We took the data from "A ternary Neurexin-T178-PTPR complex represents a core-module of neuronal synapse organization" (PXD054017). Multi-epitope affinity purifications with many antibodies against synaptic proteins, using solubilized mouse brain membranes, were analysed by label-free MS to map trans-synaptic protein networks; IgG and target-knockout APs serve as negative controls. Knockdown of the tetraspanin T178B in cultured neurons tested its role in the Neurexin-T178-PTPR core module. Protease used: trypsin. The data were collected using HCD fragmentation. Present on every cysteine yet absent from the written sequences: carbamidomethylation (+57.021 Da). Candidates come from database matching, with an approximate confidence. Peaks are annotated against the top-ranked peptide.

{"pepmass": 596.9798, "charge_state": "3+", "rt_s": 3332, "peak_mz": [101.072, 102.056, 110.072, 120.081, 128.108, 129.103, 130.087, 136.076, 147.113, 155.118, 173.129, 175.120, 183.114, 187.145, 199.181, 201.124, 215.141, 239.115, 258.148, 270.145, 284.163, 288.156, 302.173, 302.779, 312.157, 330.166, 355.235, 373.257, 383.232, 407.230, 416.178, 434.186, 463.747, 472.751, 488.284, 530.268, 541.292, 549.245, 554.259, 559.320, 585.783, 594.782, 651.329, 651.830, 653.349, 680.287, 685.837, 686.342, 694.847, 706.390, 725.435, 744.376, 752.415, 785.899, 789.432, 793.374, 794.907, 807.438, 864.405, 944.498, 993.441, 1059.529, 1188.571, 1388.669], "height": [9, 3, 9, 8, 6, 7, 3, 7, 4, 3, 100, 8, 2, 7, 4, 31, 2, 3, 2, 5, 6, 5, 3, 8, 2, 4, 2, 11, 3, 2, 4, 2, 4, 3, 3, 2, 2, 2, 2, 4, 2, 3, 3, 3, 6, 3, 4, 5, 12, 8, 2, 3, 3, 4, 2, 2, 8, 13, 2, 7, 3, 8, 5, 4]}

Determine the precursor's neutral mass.
(m/z − 1.00728) × 3 = 1787.918 Da.

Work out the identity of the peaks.
imm. E at 102.056, imm. H at 110.072, imm. F at 120.081, a2+ at 173.129, y1+ at 175.120, b2-H2O+ at 183.114, b2+ at 201.124, internal HT at 239.115, internal TVS-H2O at 270.145, b3-H2O+ at 284.163, internal TVS at 288.156, b3+ at 302.173, internal SLE-H2O at 312.157, internal SLE at 330.166, y3+ at 373.257, b4-H2O+ at 383.232, y8-H2O++ at 463.747, y8++ at 472.751, y4+ at 488.284, y9++ at 530.268, y5+ at 559.320, y10-H2O++ at 585.783, y10++ at 594.782, b12++ at 651.329, b12++ 13C at 651.830, y12-H2O++ at 685.837, y12-NH3++ at 686.342, y12++ at 694.847, y6+ at 706.390, y13++ at 744.376, y14-H2O++ at 785.899, y7-H2O+ at 789.432, y14++ at 794.907, y7+ at 807.438, y8+ at 944.498, y9+ at 1059.529, y10+ at 1188.571, y12+ at 1388.669

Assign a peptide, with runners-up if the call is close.
TVTVSLEDHTFADVVR
Assignment confidence: high
Other candidates: none

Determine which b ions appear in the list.
b2, b3 and b12.

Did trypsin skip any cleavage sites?
No site was missed.

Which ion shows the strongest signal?
Peak at m/z 173.129, assigned a2+: the first 2 residues (TV), charge 1+, minus CO.